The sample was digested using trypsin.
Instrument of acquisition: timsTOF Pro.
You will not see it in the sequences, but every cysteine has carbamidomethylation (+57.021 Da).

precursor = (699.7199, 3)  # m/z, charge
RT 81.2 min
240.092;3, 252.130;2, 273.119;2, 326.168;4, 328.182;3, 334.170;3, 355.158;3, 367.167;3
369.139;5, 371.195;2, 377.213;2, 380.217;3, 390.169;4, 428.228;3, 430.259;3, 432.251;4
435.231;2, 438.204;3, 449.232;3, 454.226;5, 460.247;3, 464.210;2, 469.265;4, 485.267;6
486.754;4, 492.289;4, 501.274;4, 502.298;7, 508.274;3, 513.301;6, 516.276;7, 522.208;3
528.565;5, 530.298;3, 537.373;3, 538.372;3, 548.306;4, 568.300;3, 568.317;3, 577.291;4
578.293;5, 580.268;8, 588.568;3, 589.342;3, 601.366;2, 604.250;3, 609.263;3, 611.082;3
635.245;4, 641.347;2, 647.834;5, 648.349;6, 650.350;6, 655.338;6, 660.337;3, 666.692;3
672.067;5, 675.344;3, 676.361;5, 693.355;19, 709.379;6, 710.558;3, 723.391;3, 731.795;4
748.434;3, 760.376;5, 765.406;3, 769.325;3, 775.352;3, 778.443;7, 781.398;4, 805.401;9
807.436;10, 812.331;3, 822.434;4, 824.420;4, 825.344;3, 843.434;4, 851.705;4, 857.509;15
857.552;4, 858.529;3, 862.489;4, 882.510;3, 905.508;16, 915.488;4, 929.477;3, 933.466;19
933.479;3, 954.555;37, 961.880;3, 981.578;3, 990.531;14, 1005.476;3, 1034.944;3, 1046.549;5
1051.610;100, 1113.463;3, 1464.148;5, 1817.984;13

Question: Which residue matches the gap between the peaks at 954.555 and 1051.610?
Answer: Observed difference: 97.055. Matching residue: proline (P). Residue mass: 97.053.

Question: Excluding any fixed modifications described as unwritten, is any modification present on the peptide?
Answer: No modifications to list.

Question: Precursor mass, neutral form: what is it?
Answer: It is 2096.138 Da, since (m/z − 1.00728) × 3 gives that value.

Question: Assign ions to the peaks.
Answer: 857.509 -> y(8), 954.555 -> y(9) +P, 1051.610 -> y(10) +P, 882.510 -> y(16)++, 334.170 -> b(3) +YAV, 435.231 -> b(4) +T, 548.306 -> b(5) +L, 676.361 -> b(6) +Q, 805.401 -> b(7) +E, 933.466 -> b(8) +Q, 1046.549 -> b(9) +L, 469.265 -> y(9)-NH3++, 530.298 -> b(5)-H2O, 580.268 -> int PPAAQD

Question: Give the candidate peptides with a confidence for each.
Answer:
#1 YAVTLQEQLPPAAQDLIVK | near certain

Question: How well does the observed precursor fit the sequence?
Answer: Compared with the calculated m/z (699.7245), the error amounts to -6.6 ppm.

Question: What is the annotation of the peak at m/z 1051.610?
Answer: For m/z 1051.610, the assignment is y(10): the last 10 residues (PPAAQDLIVK), charge 1+.

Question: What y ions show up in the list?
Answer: y8, y9, y10 and y16.